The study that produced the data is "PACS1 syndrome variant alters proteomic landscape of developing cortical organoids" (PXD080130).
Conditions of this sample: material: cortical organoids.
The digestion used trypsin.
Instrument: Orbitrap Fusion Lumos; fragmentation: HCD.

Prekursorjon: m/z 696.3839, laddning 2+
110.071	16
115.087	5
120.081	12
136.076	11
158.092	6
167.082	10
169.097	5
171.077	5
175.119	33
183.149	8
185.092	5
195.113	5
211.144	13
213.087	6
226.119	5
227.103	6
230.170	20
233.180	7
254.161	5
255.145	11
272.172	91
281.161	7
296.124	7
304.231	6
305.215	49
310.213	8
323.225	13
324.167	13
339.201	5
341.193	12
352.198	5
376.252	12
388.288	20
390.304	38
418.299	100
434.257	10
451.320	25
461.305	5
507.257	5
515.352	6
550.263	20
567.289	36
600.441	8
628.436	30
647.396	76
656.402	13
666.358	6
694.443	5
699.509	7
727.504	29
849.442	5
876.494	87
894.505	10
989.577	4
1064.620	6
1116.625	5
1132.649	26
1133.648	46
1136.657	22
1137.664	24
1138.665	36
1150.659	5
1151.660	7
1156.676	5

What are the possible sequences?
[TMTpro]-LPLVPES[Phospho]PR
Reliability: 0.99

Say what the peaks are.
y1 (175.12) | y2 (272.17) | b1 (418.30) | b2 (515.35) | b3 (628.44) | b4 (727.50) | y1-NH3 (158.09) | y2-H2O (254.16) | y2-NH3 (255.15) | y3-H3PO4 (341.19) | y5-H3PO4 (567.29) | y6-H3PO4 (666.36) | y8-H3PO4 (876.49) | a1 (390.30) | a3 (600.44) | a4 (699.51) | precursor-H3PO4²⁺ (647.40) | int(PL-CO) (183.15) | int(PL) (211.14) | int(PE) (227.10) | int(PLV) (310.21) | tag ion (305.22)

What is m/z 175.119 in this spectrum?
That peak, m/z 175.119, is y1: the last residue (R), charge 1+.

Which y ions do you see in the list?
y1 and y2.

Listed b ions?
b1, b2, b3 and b4.